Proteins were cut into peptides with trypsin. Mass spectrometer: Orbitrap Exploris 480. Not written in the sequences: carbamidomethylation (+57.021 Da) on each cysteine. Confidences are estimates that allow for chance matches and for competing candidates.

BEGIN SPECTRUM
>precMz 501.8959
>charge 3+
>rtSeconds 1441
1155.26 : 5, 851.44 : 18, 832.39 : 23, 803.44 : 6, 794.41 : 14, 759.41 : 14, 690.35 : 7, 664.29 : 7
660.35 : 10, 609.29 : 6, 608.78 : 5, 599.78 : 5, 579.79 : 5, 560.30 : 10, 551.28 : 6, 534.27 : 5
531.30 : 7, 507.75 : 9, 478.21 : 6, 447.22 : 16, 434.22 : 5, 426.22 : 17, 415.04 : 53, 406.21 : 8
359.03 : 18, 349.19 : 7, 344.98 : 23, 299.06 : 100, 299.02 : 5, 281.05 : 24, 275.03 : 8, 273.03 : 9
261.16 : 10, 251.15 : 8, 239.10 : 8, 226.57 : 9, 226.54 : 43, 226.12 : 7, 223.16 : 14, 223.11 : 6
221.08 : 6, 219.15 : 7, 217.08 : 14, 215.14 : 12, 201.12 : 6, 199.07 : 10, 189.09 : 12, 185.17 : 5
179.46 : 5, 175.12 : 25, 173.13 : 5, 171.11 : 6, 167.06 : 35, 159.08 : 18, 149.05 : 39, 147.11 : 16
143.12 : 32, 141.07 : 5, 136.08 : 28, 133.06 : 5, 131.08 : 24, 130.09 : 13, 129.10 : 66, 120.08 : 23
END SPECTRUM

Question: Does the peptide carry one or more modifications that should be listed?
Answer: The answer is no.

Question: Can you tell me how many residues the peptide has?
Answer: The peptide has 14 residues.

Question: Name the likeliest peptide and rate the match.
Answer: ASEDSYGPHIGENK
Reliability: 0.99

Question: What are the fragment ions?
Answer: 147.11 [y1 +K], 261.16 [y2 +N], 131.08 [y2 2+], 447.22 [y4 +GE], 560.30 [y5 +I], 349.19 [y6 2+ +H], 794.41 [y7 +P], 851.44 [y8 +G], 426.22 [y8 2+], 507.75 [y9 2+ +Y], 608.78 [y11 2+ +DS], 159.08 [b2 +AS], 129.10 [y1-H2O], 130.09 [y1-NH3], 599.78 [y11-H2O 2+], 664.29 [y12-H2O 2+], 141.07 [b2-H2O], 136.08 [Imm-Y], 609.29 [y11 2+ 13C]

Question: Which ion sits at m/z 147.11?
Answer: m/z 147.11 is identified as y1, representing the last residue (K), charge 1+.

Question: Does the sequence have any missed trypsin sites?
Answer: Missed cleavages: none.

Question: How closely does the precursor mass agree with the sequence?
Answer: The calculated m/z equals 501.8952; accordingly, the error equals +1.4 ppm.